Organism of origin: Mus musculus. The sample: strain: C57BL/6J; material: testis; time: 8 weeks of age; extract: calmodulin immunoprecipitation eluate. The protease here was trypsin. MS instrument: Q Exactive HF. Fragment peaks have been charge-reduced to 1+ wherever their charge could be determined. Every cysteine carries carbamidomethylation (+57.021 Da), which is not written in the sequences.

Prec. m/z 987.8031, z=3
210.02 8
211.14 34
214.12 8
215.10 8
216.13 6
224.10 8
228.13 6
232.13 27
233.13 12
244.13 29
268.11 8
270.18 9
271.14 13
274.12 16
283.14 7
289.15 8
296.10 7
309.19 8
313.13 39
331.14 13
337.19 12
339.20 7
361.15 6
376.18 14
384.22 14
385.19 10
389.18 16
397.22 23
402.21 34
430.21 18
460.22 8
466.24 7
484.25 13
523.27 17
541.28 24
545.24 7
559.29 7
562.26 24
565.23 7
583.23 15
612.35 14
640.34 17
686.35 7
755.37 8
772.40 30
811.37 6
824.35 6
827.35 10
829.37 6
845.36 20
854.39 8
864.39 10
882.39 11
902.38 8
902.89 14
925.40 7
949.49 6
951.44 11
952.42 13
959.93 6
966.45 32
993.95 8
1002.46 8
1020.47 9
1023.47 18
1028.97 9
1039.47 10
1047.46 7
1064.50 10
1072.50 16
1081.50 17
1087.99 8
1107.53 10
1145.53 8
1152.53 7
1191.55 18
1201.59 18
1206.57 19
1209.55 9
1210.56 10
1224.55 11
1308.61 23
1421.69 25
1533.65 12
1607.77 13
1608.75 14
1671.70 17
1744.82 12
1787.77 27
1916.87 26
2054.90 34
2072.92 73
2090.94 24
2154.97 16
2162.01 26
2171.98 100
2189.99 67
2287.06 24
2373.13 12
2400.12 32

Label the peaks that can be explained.
232.13: y2
289.15: y3
376.18: y4
562.26: y5
772.40: y7
270.18: b3
384.22: b4
966.45: b9
1023.47: b10
1209.55: b11
1308.61: b12
1421.69: b13
1607.77: b15
1744.82: b16
1916.87: b18
1002.46: b19 2+
2090.94: b20
2189.99: b21
2287.06: b22
2400.12: b23
214.12: y2-H2O
215.10: y2-NH3
271.14: y3-H2O
545.24: y5-NH3
755.37: y7-NH3
811.37: b8-H2O
1191.55: b11-H2O
864.39: b16-NH3 2+
993.95: b19-NH3 2+
2072.92: b20-H2O
2171.98: b21-H2O
2162.01: a21
211.14: internal-PI
244.13: internal-SGV
274.12: internal-WS
313.13: internal-WSG-H2O
331.14: internal-WSG
397.22: internal-PIW
430.21: internal-WSGV
484.25: internal-PIWS
541.28: internal-PIWSG
640.34: internal-PIWSGV

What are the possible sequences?
LGVNPTSCHGWVLGEHGDSSVPIWSGVN
Certainty: 99%

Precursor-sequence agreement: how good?
Using the theoretical m/z of 987.8031, one obtains an error of 0.0 ppm.

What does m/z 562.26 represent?
It is y5 at m/z 562.26: the last 5 residues (WSGVN), charge 1+.

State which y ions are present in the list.
y2, y3, y4, y5 and y7.

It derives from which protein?
L-lactate dehydrogenase C chain (Ldhc, P00342), residues 178 to 205.